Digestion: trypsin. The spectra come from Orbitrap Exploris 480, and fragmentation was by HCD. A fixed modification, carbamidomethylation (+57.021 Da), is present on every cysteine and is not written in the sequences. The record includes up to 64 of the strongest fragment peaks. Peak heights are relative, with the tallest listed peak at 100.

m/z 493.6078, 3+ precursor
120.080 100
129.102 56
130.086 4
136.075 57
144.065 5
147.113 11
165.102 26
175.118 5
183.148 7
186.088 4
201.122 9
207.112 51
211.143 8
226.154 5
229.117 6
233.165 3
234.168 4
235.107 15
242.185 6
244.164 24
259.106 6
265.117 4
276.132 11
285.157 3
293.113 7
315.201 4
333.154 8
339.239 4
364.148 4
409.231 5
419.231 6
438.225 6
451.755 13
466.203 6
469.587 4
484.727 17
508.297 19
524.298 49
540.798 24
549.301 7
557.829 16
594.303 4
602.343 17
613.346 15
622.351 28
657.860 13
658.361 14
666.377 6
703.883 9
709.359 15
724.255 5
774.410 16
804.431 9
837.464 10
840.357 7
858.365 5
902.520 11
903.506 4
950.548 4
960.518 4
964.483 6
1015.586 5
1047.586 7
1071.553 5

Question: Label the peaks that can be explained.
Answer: 120.080 = imm F | 129.102 = y1-H2O | 130.086 = y1-NH3 | 147.113 = y1 | 226.154 = y2-H2O | 244.164 = y2 | 259.106 = b2-NH3 | 276.132 = b2 | 285.157 = internal QGV | 315.201 = y3 | 333.154 = b3 | 339.239 = internal PLK | 419.231 = y8^2 | 524.298 = y10^2 | 602.343 = y12^2 | 666.377 = y13^2 | 709.359 = y7 | 837.464 = y8 | 950.548 = y9 | 1047.586 = y10

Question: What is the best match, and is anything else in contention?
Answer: {"FQGVPLKGEAHAPK": "confident, 99%"}

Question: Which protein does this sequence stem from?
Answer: ATP synthase F(0) complex subunit B2, mitochondrial (asb-2, Q19126), residues 48 to 61.

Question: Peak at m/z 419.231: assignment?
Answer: You are looking at y8^2 at m/z 419.231, which corresponds to the last 8 residues (KGEAHAPK), charge 2+.

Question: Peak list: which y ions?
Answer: y1, y2, y3, y7, y8, y9, y10, y12 and y13.

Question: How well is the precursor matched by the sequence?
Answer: Referenced to the computed m/z of 493.6087, the error is -1.7 ppm.